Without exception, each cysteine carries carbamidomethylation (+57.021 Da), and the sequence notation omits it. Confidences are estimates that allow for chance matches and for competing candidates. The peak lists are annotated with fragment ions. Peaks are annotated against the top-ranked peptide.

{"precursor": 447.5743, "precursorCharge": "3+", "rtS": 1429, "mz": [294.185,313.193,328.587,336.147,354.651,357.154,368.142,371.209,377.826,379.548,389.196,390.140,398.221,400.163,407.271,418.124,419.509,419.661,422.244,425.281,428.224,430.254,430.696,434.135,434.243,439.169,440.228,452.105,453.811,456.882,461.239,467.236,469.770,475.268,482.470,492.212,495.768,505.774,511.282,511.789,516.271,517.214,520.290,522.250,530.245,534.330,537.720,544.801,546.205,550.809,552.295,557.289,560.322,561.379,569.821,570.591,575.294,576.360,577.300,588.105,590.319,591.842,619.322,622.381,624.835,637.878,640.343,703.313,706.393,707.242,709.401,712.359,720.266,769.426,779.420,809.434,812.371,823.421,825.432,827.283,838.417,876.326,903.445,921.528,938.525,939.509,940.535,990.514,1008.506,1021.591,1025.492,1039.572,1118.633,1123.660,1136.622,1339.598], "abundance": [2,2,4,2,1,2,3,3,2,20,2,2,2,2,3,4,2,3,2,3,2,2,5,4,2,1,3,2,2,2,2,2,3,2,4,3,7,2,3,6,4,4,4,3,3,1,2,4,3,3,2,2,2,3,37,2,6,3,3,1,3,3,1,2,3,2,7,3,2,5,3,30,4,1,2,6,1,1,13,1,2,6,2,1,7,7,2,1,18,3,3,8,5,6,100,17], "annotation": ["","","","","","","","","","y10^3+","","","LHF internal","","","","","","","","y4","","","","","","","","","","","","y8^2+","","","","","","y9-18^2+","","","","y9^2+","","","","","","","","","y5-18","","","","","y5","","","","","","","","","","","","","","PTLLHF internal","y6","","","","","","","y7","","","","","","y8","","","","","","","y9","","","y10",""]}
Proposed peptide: GFPTLLHFSHGK [99%]
Modifications: none; Precursor error: -2.0 ppm; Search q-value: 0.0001; Measured neutral mass: 1339.701 Da; Order not fixed by the main ion series: G1-F2, S9-K12

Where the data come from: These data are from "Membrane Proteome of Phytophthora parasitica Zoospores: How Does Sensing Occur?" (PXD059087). The sample was taken from Phytophthora nicotianae. Sample conditions: material: zoospore flagella membrane fraction; time: zoospore stage; medium: V8 liquid medium, then 2% water agar for 7 days, zoospores released in water; extract: membrane-enriched (Mem-PER), SDS-PAGE gel band in-gel tryptic digest. The digest was prepared with trypsin. The instrument in this experiment was timsTOF Pro.